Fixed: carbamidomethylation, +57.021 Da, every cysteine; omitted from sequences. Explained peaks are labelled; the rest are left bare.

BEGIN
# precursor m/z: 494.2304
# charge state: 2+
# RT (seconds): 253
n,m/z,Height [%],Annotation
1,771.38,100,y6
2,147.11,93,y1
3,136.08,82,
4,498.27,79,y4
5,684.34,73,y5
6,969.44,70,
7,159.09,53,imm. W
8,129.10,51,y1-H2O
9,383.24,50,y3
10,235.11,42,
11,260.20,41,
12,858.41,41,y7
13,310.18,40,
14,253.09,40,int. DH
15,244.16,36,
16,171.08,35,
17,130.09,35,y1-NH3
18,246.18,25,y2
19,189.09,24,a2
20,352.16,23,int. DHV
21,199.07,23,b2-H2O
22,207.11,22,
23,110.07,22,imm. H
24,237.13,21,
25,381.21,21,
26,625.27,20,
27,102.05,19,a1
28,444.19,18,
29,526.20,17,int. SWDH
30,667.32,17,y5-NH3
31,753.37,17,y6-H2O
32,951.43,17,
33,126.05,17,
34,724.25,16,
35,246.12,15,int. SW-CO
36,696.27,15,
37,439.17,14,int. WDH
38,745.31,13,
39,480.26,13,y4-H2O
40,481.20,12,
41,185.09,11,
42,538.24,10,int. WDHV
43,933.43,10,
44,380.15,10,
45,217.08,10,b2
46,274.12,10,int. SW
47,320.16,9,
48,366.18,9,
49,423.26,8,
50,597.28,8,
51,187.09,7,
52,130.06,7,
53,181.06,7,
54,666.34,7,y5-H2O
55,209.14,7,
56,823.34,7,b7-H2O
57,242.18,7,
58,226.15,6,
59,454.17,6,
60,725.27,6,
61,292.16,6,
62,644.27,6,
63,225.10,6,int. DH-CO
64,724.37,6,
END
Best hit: ESSWDHVK
Estimated probability: 99%
Modified residues: none
Formula: C43H62N12O15
Calculated mass: 986.4458 Da
Precursor mass error: +0.5 ppm
Share of listed intensity explained: 57%
Bonds covered: 7 of 7
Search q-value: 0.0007
Precursor neutral mass: 986.446 Da

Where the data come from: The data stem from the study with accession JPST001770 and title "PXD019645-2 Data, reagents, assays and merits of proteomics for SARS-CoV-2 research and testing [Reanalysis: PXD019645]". Protein cleavage by trypsin. Mass spectrometer: Orbitrap Fusion Lumos.